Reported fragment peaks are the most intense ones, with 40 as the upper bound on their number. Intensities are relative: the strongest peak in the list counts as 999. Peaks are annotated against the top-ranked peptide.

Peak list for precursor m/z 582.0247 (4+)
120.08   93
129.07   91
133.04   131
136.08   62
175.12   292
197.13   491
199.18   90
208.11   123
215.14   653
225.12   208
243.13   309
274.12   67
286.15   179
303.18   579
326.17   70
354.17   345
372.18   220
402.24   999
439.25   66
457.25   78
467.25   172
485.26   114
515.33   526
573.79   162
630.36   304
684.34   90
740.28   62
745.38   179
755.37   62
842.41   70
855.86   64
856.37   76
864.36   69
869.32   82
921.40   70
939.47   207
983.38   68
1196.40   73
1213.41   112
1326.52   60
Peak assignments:
y(3)	402.24
a(2)	215.14
y(2)	303.18
y(4)	515.33
b(3)-H2O	354.17
b(2)	243.13
y(5)	630.36
y(1)	175.12
b(3)	372.18
b(2)-H2O	225.12
y(2)-NH3	286.15
y(6)	745.38
b(4)-H2O	467.25
imm. C(cam)	133.04
b(4)	485.26
y(7)-NH3	842.41
y(14)²⁺	864.36
internal LC(cam)	274.12
y(14)-NH3²⁺	855.86
Call: EIELLC(cam)QEHGQENDDLVQR
Posterior probability: 99%
Next best: -
Mods: carbamidomethylation on C6
Molecular formula: C95H153N29O37S
Error: -0.3 ppm
Cleavages seen: 10 of 18
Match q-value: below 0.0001
Protein match: Microtubule-associated protein RP/EB family member 2 (MAPRE2, Q15555)
Residues: 274-292
Species: Homo sapiens
Precursor neutral mass: 2324.070 Da
Residues whose order the peaks leave open: E1-I2, C6-N13

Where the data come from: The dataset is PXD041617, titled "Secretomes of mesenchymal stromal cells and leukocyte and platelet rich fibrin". Taxonomy: Homo sapiens. Sample details: material: L-PRF conditioned medium; extract: conditioned medium, 3 kDa ultrafiltration. Enzymatic digestion was performed using trypsin. Which instrument and fragmentation? LTQ Orbitrap Elite and HCD.